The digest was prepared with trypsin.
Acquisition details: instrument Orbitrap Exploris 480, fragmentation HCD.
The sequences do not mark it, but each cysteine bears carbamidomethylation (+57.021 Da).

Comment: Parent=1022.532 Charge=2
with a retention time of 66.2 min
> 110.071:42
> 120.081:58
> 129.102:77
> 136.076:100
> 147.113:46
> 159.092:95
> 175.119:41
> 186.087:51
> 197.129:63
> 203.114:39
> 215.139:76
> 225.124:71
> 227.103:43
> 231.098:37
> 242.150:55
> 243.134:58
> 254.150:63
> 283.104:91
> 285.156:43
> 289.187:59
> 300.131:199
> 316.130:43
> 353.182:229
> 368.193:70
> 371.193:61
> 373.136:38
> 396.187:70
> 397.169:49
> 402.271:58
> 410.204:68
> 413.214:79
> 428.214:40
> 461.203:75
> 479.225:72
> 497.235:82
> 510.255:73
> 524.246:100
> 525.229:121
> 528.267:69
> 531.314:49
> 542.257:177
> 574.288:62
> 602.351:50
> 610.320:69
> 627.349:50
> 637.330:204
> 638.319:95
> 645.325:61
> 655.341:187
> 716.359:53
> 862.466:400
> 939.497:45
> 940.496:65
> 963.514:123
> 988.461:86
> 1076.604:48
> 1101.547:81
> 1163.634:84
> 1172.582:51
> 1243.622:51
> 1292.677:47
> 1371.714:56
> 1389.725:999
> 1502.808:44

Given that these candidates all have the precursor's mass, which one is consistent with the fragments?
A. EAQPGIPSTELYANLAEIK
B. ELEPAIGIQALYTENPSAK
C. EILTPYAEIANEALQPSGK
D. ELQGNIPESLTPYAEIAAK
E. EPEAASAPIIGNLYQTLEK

Option D. The counts of b and y ions that match are 2 for A, 3 for B, 2 for C, 17 for D and 2 for E.

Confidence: 0.99
Identified fragments: y(1)-H2O 129.10, Imm-Y 136.08, y(1) 147.11, int(QG) 186.09, a(2) 215.14, b(2)-H2O 225.12, int(PE) 227.10, int(LQ) 242.15, b(2) 243.13, int(GNI) 285.16, y(3) 289.19, int(QGN) 300.13, b(3)-H2O 353.18, b(3) 371.19, y(4) 402.27, b(4)-H2O 410.20, int(LQGN) 413.21, b(4) 428.21, int(PYAE) 461.20, b(5)-H2O 524.25, b(5)-NH3 525.23, int(PESLT) 528.27, y(5) 531.31, b(5) 542.26, int(PYAEI) 574.29, y(6) 602.35, a(6) 627.35, b(6)-H2O 637.33, b(6)-NH3 638.32, int(PYAEIA) 645.33, b(6) 655.34, y(8) 862.47, y(9) 963.51, y(10) 1076.60, y(11) 1163.63, y(12) 1292.68, y(13)-H2O 1371.71, y(13) 1389.73, y(14) 1502.81